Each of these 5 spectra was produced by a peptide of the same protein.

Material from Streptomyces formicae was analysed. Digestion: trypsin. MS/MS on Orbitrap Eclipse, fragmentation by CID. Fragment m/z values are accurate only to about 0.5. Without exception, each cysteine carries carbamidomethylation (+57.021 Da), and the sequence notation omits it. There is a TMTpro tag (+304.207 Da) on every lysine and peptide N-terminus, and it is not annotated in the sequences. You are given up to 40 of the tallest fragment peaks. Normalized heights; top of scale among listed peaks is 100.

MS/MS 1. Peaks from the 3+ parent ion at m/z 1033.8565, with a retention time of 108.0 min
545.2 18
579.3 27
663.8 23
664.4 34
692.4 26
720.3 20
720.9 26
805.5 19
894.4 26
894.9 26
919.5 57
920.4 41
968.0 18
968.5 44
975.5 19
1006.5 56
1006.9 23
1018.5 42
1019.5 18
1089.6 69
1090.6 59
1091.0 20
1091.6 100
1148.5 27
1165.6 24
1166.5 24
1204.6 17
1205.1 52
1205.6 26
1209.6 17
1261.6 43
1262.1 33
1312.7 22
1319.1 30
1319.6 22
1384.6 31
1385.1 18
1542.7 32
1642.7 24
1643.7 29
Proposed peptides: {"HGVFTENPGTLTNDFFVNLLDMGTR": 0.99}
Fragment matches: 545.2 b7(2+), 579.3 y5, 692.4 y6, 805.5 y7, 894.9 b14(2+), 919.5 y8, 920.4 y8 13C, 968.5 b15(2+), 975.5 b6, 1006.5 y18(2+), 1018.5 y9, 1019.5 y9 13C, 1089.6 b7, 1090.6 b7 13C, 1091.0 b17(2+), 1148.5 b18(2+) or y10-17, 1165.6 y10, 1205.1 b19(2+), 1261.6 b20(2+), 1312.7 y11, 1319.1 b21(2+), 1384.6 b22(2+), 1642.7 y14, 1643.7 y14 13C

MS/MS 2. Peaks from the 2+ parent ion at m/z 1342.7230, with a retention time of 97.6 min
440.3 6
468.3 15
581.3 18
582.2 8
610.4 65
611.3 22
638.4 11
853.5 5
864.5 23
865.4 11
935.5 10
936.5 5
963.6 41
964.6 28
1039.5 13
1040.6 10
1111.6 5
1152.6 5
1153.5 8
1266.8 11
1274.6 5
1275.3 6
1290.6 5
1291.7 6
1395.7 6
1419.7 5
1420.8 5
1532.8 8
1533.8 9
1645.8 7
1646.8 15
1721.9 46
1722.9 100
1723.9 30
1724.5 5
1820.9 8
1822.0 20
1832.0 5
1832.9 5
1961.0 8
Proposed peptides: {"YLGPEVPTEELLWQDPLPQR": 0.99}
Fragment matches: 440.3 a1, 468.3 b1, 581.3 b2, 582.2 b2 13C, 610.4 y5 or a3, 638.4 b3, 853.5 y7, 864.5 b5, 865.4 b5 13C, 935.5 a6, 963.6 b6, 964.6 b6 13C, 1039.5 y8, 1040.6 y8 13C, 1152.6 y9, 1290.6 b9, 1419.7 b10, 1420.8 b10 13C, 1532.8 b11, 1533.8 b11 13C, 1645.8 b12, 1721.9 y14, 1820.9 y15, 1832.0 b13, 1832.9 b13 13C

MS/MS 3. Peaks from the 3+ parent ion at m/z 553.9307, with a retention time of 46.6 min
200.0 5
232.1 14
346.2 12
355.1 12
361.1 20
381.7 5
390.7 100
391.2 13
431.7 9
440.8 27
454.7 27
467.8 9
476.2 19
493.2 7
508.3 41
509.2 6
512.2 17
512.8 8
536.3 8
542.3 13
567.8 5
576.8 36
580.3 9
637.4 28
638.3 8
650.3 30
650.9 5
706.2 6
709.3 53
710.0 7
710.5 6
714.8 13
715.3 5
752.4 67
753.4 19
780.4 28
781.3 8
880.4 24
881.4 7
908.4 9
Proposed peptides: {"STSEAQDEFEGR": 0.99}
Fragment matches: 232.1 y2, 361.1 y3, 390.7 b5(2+), 431.7 y7-18(2+), 440.8 y7(2+), 454.7 b6(2+), 476.2 y8(2+), 493.2 b2, 508.3 y4, 509.2 y4 13C, 512.2 b7(2+), 567.8 b8-18(2+), 576.8 b8(2+), 580.3 b3, 637.4 y5, 638.3 y5 13C, 650.3 b9(2+), 709.3 b4, 714.8 b10(2+), 752.4 y6, 753.4 y6 13C, 780.4 b5, 781.3 b5 13C, 880.4 y7, 881.4 y7 13C, 908.4 b6

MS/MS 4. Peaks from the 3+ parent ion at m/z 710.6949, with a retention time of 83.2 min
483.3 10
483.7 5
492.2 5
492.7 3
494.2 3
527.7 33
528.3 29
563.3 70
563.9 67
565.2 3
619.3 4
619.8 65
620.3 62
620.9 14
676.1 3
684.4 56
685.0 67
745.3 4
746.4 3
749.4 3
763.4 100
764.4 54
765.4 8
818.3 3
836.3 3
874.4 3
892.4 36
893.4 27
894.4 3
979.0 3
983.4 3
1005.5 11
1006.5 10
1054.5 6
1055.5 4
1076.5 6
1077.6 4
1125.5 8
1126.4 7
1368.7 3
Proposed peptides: {"TDVESFAALEPTADGFR": 0.99}
Fragment matches: 494.2 y4, 527.7 b7(2+), 563.3 b8(2+), 565.2 y5, 619.8 b9(2+), 620.3 b3, 684.4 b10(2+), 745.3 y7-18, 749.4 b4, 763.4 y7, 764.4 y7 13C, 818.3 b5-18, 836.3 b5, 874.4 y8-18, 892.4 y8, 983.4 b6, 1005.5 y9, 1054.5 b7, 1055.5 b7 13C, 1076.5 y10, 1077.6 y10 13C, 1125.5 b8, 1126.4 b8 13C

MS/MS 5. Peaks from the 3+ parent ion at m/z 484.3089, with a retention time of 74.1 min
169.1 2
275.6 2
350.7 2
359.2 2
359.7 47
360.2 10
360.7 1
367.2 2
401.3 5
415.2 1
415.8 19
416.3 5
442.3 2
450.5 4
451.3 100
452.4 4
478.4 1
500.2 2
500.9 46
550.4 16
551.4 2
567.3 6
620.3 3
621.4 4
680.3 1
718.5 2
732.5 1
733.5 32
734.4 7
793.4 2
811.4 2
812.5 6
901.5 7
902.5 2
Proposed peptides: {"SLDLPAVK": 0.99}
Fragment matches: 359.7 y4(2+), 367.2 b4(2+), 415.8 b5(2+), 416.3 y5(2+), 451.3 y1, 452.4 y1 13C, 500.9 b7(2+), 550.4 y2, 551.4 y2 13C, 620.3 b3, 621.4 y3, 718.5 y4, 733.5 b4, 734.4 b4 13C, 812.5 b5-18, 901.5 b6, 902.5 b6 13C

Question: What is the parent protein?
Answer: Catalase-peroxidase (katG, A0A291Q0V3).

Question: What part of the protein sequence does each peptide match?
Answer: SLDLPAVK (71-78), YLGPEVPTEELLWQDPLPQR (427-446), TDVESFAALEPTADGFR (577-593), HGVFTENPGTLTNDFFVNLLDMGTR (641-665), STSEAQDEFEGR (668-679).

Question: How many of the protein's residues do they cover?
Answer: The peptides include 82 of the 739 residues of the protein (11%).